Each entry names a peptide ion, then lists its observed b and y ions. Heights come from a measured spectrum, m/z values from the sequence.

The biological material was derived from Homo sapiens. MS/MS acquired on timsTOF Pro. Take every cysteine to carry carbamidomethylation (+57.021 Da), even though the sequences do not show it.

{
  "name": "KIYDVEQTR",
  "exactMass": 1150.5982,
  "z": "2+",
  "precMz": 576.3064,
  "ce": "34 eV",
  "mz_values": [533.268, 632.336, 747.363, 910.427, 977.494, 1023.511],
  "intensity_values": [921, 389, 945, 999, 407, 353],
  "ann": ["y4+", "y5+", "y6+", "y7+", "b8+", "y8+"]
}

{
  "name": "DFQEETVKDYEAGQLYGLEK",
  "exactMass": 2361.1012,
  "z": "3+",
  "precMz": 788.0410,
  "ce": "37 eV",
  "mz_values": [391.161, 520.204, 546.746, 609.324, 649.246, 722.408, 750.294, 806.914, 850.467, 907.488, 921.960, 978.525, 986.481, 1050.510, 1092.484, 1107.568, 1255.548, 1385.658],
  "intensity_values": [628, 128, 742, 770, 506, 655, 547, 67, 263, 344, 763, 580, 999, 567, 283, 432, 857, 385],
  "ann": ["b3+", "b4+", "b9++", "y5+", "b5+", "y6+", "b6+", "y14++", "y7+", "y8+", "y16++", "y9+", "y17++", "y18++", "b9+", "y10+", "b10+", "y12+"]
}

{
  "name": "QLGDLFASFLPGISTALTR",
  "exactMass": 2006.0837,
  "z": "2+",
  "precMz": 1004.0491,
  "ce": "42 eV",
  "mz_values": [276.167, 414.198, 460.288, 561.336, 648.367, 674.351, 745.388, 761.452, 818.473, 832.420, 915.526, 979.488, 1028.610, 1092.572, 1175.678, 1262.710, 1333.747],
  "intensity_values": [830, 525, 601, 694, 804, 999, 491, 660, 457, 533, 914, 449, 906, 305, 296, 466, 195],
  "ann": ["y2+", "b4+", "y4+", "y5+", "y6+", "b6+", "b7+", "y7+", "y8+", "b8+", "y9+", "b9+", "y10+", "b10+", "y11+", "y12+", "y13+"]
}

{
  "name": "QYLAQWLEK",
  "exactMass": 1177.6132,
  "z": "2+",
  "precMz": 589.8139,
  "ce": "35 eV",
  "mz_values": [276.155, 292.129, 389.239, 575.319, 703.377, 774.414, 887.499, 1050.562],
  "intensity_values": [348, 363, 918, 792, 792, 999, 207, 192],
  "ann": ["y2+", "b2+", "y3+", "y4+", "y5+", "y6+", "y7+", "y8+"]
}

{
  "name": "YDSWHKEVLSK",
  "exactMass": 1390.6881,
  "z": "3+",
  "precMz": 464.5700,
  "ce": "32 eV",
  "mz_values": [234.145, 347.229, 513.790, 575.340, 703.435, 840.494],
  "intensity_values": [999, 719, 682, 999, 280, 877],
  "ann": ["y2+", "y3+", "y8++", "y5+", "y6+", "y7+"]
}

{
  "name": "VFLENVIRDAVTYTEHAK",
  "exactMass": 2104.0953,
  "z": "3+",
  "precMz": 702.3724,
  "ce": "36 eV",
  "mz_values": [247.144, 355.209, 360.228, 484.251, 543.801, 585.299, 603.314, 702.382, 748.362, 751.902, 808.923, 849.410, 873.444, 929.987, 948.479, 1003.521, 1157.631, 1357.747],
  "intensity_values": [573, 114, 253, 287, 999, 316, 190, 421, 185, 46, 341, 42, 464, 759, 303, 240, 274, 97],
  "ann": ["b2+", "y3+", "b3+", "y4+", "b9++", "y5+", "b5+", "b6+", "y6+", "y13++", "y14++", "y7+", "y15++", "y16++", "y8+", "y17++", "b10+", "b12+"]
}

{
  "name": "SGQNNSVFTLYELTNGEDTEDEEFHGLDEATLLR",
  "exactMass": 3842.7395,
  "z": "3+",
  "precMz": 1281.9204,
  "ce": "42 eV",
  "mz_values": [387.162, 501.205, 687.306, 935.422, 1048.506, 1145.509, 1196.033, 1398.628, 1453.696],
  "intensity_values": [724, 450, 505, 626, 549, 99, 999, 560, 121],
  "ann": ["b4+", "b5+", "b7+", "b9+", "b10+", "y20++", "y21++", "y24++", "b13+"]
}